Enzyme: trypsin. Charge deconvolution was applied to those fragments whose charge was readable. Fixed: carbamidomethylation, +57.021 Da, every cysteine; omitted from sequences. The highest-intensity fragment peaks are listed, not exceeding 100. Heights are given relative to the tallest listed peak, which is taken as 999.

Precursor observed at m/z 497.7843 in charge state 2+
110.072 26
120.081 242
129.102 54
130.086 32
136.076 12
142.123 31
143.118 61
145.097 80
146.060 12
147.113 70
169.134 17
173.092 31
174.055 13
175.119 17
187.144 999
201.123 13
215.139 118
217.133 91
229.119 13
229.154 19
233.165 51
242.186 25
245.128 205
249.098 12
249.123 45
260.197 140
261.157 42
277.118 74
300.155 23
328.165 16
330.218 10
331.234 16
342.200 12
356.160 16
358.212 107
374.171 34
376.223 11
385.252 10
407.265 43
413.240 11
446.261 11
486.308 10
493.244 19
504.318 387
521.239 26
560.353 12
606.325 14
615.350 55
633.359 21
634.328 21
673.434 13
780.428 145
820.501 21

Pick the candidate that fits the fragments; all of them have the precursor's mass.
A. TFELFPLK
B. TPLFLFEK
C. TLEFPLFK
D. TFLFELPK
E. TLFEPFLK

TLFEPFLK, option E. The matched b and y ions number 4 for A, 1 for B, 5 for C, 3 for D and 7 for E.

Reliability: near certain, 99%
Peak annotations: 187.144 a2; 504.318 y4; 120.081 imm. F; 245.128 int(PF); 780.428 y6; 260.197 y2; 215.139 b2; 358.212 int(PFL); 217.133 int(PF-CO); 277.118 int(FE); 147.113 y1; 615.350 y5-H2O; 129.102 y1-H2O; 233.165 int(LF-CO); 249.123 int(FE-CO); 407.265 y3; 261.157 int(LF); 374.171 int(FEP); 130.086 y1-NH3; 521.239 int(FEPF); 242.186 y2-H2O; 633.359 y5; 356.160 int(FEP-H2O); 486.308 y4-H2O